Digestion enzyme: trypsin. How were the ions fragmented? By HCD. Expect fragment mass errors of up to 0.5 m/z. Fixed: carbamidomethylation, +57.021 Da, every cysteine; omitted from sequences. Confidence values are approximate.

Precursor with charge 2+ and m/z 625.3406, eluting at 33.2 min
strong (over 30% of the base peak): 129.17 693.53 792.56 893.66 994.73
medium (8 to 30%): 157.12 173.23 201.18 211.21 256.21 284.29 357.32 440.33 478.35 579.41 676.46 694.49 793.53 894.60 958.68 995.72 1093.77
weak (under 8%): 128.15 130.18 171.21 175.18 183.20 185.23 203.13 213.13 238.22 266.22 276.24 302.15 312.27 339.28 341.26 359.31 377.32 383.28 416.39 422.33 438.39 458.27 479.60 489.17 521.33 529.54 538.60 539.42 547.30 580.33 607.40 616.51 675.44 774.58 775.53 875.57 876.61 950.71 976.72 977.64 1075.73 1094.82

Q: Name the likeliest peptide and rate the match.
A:
  GVVTTVNTTTTR	very strong

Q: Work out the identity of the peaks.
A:
ion	m/z
y(9)	994.73
y(6)	693.53
y(8)	893.66
y(7)	792.56
a(2)	129.17
b(2)	157.12
y(10)	1093.77
y(9)+i	995.72
b(3)	256.21
y(8)+i	894.60
y(5)	579.41
y(7)+i	793.53
b(5)-H2O	440.33
b(4)	357.32
y(4)	478.35
y(6)+i	694.49
y(6)-NH3	676.46
b(4)-H2O	339.28
y(1)	175.18
y(3)	377.32
y(10)+i	1094.82
y(9)-H2O	976.72
b(5)	458.27
b(6)-H2O	539.42
y(7)-NH3	775.53
y(8)-H2O	875.57
y(6)-H2O	675.44
y(3)-H2O	359.31
precursor-H2O^2	616.51
y(2)	276.24
y(7)-H2O	774.58
b(3)-H2O	238.22
y(5)+i	580.33

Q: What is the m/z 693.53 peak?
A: The signal at m/z 693.53 corresponds to y(6), namely the last 6 residues (NTTTTR), charge 1+.

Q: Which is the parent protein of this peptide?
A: Uncharacterized protein (DR_1483, Q9RUA8), residues 304 to 315.